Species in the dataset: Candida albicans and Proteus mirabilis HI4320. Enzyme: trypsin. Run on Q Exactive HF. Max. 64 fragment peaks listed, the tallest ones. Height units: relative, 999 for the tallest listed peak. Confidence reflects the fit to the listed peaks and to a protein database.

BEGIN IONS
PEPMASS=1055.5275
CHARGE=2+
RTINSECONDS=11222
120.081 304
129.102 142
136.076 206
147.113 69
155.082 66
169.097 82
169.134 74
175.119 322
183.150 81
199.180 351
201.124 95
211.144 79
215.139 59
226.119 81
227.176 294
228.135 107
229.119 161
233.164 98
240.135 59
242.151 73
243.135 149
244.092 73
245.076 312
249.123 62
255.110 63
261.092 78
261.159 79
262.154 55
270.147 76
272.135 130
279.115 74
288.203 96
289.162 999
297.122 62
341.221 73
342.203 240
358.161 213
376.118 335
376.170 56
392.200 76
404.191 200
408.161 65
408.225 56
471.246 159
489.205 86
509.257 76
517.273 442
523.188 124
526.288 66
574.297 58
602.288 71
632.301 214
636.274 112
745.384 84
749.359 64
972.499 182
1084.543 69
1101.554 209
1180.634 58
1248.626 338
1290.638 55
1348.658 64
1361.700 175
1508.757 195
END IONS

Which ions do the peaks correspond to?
[(175.12, "y_1"), (289.16, "y_2"), (404.19, "y_3"), (517.27, "y_4"), (632.30, "y_5"), (745.38, "y_6"), (972.50, "y_8"), (1101.55, "y_9"), (1248.63, "y_10"), (1361.70, "y_11"), (1508.76, "y_12"), (227.18, "b_2"), (342.20, "b_3"), (471.25, "b_4"), (602.29, "b_5"), (749.36, "b_6"), (272.14, "y_2-NH3"), (1084.54, "y_9-NH3"), (1348.66, "b_11-NH3"), (199.18, "a_2"), (201.12, "int. ID-CO"), (228.14, "int. NL"), (229.12, "int. ID"), (233.16, "int. FL-CO"), (244.09, "int. EN"), (245.08, "int. DE"), (261.09, "int. EM"), (261.16, "int. FL"), (279.12, "int. MF"), (341.22, "int. NLI"), (358.16, "int. IDE"), (376.12, "int. DEM"), (392.20, "int. MFL"), (408.16, "int. EMF"), (489.21, "int. IDEM"), (523.19, "int. DEMF"), (120.08, "imm F")]

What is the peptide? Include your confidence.
1. IIDEMFLFENLIDIDNR (confidence 99%)

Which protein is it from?
Flagellar motor switch protein FliG (fliG, B4EYL6, Proteus mirabilis), residues 230 to 246.